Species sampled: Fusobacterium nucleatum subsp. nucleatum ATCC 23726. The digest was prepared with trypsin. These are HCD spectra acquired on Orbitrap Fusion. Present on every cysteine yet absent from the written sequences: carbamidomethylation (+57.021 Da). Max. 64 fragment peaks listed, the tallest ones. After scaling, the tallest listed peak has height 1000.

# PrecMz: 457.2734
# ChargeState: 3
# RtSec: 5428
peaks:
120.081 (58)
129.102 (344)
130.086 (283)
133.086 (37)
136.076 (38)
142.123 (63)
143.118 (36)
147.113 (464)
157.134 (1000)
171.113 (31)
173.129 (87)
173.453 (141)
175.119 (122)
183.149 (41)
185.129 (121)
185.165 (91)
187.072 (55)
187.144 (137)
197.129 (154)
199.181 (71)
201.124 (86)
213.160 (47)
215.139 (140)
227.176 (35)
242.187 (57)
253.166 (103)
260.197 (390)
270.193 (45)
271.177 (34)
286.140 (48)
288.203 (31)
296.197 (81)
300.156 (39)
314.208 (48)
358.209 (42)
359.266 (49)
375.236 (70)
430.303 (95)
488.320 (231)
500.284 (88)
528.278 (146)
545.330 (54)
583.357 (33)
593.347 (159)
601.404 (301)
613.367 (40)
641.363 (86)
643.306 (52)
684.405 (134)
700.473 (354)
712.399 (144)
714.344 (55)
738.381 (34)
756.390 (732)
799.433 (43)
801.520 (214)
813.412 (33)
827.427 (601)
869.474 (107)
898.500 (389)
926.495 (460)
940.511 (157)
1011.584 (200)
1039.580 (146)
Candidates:
  AILREELDAVLK	secure, 99%
Mods: none
Elemental formula: C61H108N16O19
Theoretical neutral mass: 1368.7977 Da
Mass error: +0.5 ppm
Backbone bonds with an ion: 8 of 11
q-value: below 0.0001
Protein: RNA polymerase sigma factor SigA (rpoD, D5RBS4)
Residues: 343-354
Species: Fusobacterium nucleatum
Neutral mass: 1368.798 Da
Labelled peaks: 129.102 -> y1-H2O | 130.086 -> y1-NH3 | 147.113 -> y1 | 157.134 -> a2 | 185.129 -> b2 | 242.187 -> y2-H2O | 260.197 -> y2 | 286.140 -> internal-DAV | 300.156 -> internal-LDA | 359.266 -> y3 | 430.303 -> y4 | 528.278 -> internal-LREE | 545.330 -> y5 | 583.357 -> b5 | 593.347 -> y10²⁺ | 684.405 -> a6 | 712.399 -> b6 | 940.511 -> b8
Looks chimeric with: ITVIISLR (2+), giving 175.119 -> y1 | 215.139 -> b2 | 288.203 -> y2 | 314.208 -> b3 | 375.236 -> y3 | 488.320 -> y4 | 601.404 -> y5 | 700.473 -> y6 | 801.520 -> y7